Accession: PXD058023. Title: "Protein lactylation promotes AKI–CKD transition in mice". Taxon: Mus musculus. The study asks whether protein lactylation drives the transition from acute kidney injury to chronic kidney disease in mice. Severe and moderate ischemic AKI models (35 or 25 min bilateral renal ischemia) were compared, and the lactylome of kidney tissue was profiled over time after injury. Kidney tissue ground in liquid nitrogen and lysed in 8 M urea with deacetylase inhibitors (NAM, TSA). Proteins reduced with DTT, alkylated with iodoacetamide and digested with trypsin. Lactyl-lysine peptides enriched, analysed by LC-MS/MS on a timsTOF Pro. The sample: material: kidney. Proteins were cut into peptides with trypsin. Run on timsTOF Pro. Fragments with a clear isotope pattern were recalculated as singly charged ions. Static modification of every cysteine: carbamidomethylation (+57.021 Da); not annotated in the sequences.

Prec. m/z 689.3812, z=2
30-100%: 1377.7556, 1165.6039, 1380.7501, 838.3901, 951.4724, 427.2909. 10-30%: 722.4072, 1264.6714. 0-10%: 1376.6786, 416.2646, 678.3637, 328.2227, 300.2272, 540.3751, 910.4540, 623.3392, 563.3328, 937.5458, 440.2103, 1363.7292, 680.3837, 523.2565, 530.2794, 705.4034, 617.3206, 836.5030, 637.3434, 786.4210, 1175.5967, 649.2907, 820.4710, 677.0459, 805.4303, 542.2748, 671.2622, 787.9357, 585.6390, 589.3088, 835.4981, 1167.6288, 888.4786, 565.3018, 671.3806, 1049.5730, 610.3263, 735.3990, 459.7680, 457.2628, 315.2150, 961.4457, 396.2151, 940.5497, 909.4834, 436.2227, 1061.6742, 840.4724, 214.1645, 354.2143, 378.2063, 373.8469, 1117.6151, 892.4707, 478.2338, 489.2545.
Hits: {"LVK[+86.0368]ICDFGLAR": "medium, 80%", "IVK[+86.0368]ICDFGLAR": "very low, 10%"}
I/L variants: identical fragment masses.
Explained peaks (first sequence):
ion	m/z
int K[+86.0368]I-CO	300.23
int K[+86.0368]I	328.22
y4	416.26
b3	427.29
b4	540.38
y5	563.33
y6	678.36
p-H2O^2	680.38
y7	838.39
y8	951.47
y9	1165.60
y10	1264.67
p	1377.76